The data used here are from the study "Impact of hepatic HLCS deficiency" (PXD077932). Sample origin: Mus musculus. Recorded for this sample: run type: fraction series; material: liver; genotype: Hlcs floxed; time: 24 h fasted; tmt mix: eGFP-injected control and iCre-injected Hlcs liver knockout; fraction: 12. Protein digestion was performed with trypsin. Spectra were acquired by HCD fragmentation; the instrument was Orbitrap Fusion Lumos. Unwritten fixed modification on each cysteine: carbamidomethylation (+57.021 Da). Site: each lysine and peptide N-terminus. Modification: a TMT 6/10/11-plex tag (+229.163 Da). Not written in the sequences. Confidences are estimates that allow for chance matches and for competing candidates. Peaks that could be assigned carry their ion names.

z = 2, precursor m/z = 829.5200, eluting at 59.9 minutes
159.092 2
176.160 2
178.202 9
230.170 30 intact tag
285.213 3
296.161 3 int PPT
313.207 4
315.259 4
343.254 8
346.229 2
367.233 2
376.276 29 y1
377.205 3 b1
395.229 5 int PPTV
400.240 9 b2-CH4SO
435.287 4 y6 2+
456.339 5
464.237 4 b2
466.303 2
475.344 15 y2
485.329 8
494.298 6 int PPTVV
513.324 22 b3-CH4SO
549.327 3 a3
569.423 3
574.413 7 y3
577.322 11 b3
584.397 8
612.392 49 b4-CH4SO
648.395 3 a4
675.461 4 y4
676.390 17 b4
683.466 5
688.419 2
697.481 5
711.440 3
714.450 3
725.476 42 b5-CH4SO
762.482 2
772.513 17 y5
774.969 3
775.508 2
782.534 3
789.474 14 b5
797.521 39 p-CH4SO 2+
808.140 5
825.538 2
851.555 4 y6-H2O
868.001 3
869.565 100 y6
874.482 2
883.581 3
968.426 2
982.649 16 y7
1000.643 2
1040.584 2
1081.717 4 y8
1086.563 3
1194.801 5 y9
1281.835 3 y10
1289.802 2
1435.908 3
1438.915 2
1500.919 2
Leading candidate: M[+15.9949]SLVLPPTVVK - very high, 99%
PTMs: oxidation on M1
Elemental formula: C71[13C]8H138N14[15N]2O19S
Calculated mass: 1657.0254 Da
Mass error: +0.0 ppm
Intensity explained: 79%
Backbone bonds with an ion: 10 of 10
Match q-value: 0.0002
Observed mass: 1657.025 Da